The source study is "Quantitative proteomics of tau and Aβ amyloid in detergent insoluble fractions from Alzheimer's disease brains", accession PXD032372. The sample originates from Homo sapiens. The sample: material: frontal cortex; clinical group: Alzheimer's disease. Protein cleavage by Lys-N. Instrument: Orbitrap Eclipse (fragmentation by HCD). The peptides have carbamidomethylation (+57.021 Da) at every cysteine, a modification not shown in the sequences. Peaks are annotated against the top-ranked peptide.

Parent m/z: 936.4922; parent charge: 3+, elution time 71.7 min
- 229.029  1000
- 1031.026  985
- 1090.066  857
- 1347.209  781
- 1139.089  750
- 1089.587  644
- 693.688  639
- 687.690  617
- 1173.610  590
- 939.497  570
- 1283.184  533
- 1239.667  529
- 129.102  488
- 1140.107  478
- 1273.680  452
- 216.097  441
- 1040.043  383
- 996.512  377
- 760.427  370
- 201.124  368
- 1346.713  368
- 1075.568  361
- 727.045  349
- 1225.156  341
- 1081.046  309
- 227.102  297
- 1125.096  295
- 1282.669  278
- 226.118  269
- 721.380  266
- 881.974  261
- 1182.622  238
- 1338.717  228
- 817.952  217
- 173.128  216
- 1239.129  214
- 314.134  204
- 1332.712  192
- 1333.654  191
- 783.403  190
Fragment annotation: 1283.184 -> y23(2+) | 760.427 -> b13(2+) | 881.974 -> b15(2+) | 939.497 -> b16(2+) | 996.512 -> b17(2+) | 1040.043 -> b18(2+) | 1089.587 -> b19(2+) | 1139.089 -> b20(2+) | 1182.622 -> b21(2+) | 1282.669 -> b23(2+) | 1346.713 -> b24(2+) | 227.102 -> y2-NH3 | 314.134 -> y3-NH3 | 226.118 -> b2-NH3 | 1031.026 -> b18-H2O(2+) | 1081.046 -> b19-NH3(2+) | 1173.610 -> b21-H2O(2+) | 1273.680 -> b23-H2O(2+) | 173.128 -> internal-SL-CO | 201.124 -> internal-SL | 216.097 -> internal-SQ | 1347.209 -> b24(2+) isotope
Match: KNRPNRLIVDEAINEDNSVVSLSQP (90%)
Monoisotopic mass: 2806.4573 Da | Share of listed intensity explained: 57% | Backbone bonds with an ion: 11 of 24 | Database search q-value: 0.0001 | Taxon: Homo sapiens | Measured neutral mass: 2806.455 Da